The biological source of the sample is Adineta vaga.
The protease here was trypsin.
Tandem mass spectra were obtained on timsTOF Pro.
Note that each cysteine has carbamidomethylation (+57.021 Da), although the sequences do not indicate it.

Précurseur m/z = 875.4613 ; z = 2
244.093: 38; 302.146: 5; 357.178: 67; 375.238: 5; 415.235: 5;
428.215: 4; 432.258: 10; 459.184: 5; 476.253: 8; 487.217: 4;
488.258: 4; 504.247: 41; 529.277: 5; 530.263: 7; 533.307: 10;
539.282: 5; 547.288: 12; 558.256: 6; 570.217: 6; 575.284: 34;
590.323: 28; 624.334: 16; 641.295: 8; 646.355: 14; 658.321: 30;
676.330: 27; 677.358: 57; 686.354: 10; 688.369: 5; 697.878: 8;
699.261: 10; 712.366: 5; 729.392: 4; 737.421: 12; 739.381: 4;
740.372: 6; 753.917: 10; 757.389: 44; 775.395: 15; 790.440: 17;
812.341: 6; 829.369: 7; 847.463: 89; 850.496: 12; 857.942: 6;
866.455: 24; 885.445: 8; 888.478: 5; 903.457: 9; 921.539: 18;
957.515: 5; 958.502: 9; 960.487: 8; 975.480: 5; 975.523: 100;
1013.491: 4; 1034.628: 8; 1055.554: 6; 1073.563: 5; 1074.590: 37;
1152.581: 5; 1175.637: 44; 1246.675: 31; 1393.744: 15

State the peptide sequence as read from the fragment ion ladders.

Neutral mass 1748.908 Da (precursor m/z 875.4613, 2+).

y-ion series, C-terminus onward, starting at 19.018 (water plus a proton):
y 375.238: +356.220 = a stretch of undetermined residues
y 432.258: +57.020 = G
y 533.307: +101.049 = T
y 590.323: +57.016 = G
y 677.358: +87.035 = S
y 790.440: +113.082 = L/I
y 847.463: +57.023 = G
y 975.523: +128.060 = Q
y 1074.590: +99.067 = V
y 1175.637: +101.047 = T
y 1246.675: +71.038 = A
y 1393.744: +147.069 = F
Last y ion to MH+: 356.17 = a stretch of undetermined residues

b series from the N-terminal end, starting value H+ (1.007):
b2 244.093: +243.086 = a gap, perhaps D + Q, or E + N, or G + W
b3 357.178: +113.085 = L/I
b4 504.247: +147.069 = F
b5 575.284: +71.037 = A
b6 676.330: +101.046 = T
b7 775.395: +99.065 = V
b8 903.457: +128.062 = Q
b9 960.487: +57.030 = G
b10 1073.563: +113.076 = L/I

That gives [243.086 Da]LFATVQGLSGTG[356.220 Da]; these steps do not settle the rest. L stands for leucine or isoleucine, which have the same mass.

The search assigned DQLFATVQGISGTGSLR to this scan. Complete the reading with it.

Gap 243.086 -> DQ (243.086)
Gap 356.220 -> SLR (356.217)
Its calculated mass is 1748.906 Da, and the precursor gives 1748.908.

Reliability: 99%
Peak labels: 244.093 = b2; 357.178 = b3; 375.238 = y3; 415.235 = y4-NH3; 432.258 = y4; 476.253 = a4; 487.217 = b4-NH3; 488.258 = y10(2+); 504.247 = b4; 533.307 = y5; 547.288 = a5; 558.256 = b5-NH3; 575.284 = b5; 590.323 = y6; 658.321 = b6-H2O; 676.330 = b6; 677.358 = y7; 688.369 = y14-H2O(2+); 753.917 = y15(2+); 757.389 = b7-H2O; 775.395 = b7; 790.440 = y8; 847.463 = y9; 866.455 = parent-H2O(2+); 885.445 = b8-H2O; 903.457 = b8; 957.515 = y10-H2O; 958.502 = y10-NH3; 960.487 = b9; 975.523 = y10; 1055.554 = b10-H2O; 1073.563 = b10; 1074.590 = y11; 1175.637 = y12; 1246.675 = y13; 1393.744 = y14